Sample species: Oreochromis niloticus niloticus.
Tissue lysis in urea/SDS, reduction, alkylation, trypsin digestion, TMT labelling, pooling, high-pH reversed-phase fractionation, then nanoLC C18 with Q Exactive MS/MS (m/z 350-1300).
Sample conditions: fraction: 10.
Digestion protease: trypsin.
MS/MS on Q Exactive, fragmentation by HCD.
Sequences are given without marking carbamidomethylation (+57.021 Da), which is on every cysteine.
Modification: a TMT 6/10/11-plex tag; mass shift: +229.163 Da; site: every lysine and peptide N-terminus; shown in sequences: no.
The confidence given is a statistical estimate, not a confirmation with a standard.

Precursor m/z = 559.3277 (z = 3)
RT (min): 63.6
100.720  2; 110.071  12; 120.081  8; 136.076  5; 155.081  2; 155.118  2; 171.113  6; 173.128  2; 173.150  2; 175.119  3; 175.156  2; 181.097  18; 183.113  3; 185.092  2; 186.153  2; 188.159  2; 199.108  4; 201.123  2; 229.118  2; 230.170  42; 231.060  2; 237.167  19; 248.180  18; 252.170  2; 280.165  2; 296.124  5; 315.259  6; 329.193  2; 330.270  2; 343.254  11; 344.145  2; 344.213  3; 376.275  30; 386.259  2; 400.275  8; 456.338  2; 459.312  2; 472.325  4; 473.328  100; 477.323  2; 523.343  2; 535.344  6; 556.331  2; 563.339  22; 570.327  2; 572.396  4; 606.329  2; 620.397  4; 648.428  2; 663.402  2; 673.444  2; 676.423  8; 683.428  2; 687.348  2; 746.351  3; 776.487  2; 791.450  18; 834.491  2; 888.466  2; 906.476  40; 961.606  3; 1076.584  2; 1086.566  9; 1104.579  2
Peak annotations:
376.275 y1
473.328 y2
237.167 y2(2+)
572.396 y3
673.444 y4
343.254 b1
400.275 b2
563.339 b3
676.423 b4
791.450 b5
906.476 b6
1104.579 b8
888.466 b6-H2O
1086.566 b8-H2O
315.259 a1
535.344 a3
648.428 a4
1076.584 a8
171.113 int(PT-CO)
173.128 int(TV-CO)
181.097 int(PT-H2O)
183.113 int(TV-H2O)
199.108 int(PT)
201.123 int(TV)
229.118 int(LD)
231.060 int(DD)
344.145 int(LDD)
136.076 imm(Y)
230.170 tag ion
Top hit: LGYLDDPTVPK
Probability: 99%
Modified residues: only the fixed ones | Mass error: +0.9 ppm | Intensity explained: 77% | Cleavages seen: 10 of 10 | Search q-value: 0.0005 | Source protein: Glucose-6-phosphate 1-dehydrogenase (G6PD, A0A669CCU8) | Residues: 365-375 | Stretches of unproven order: none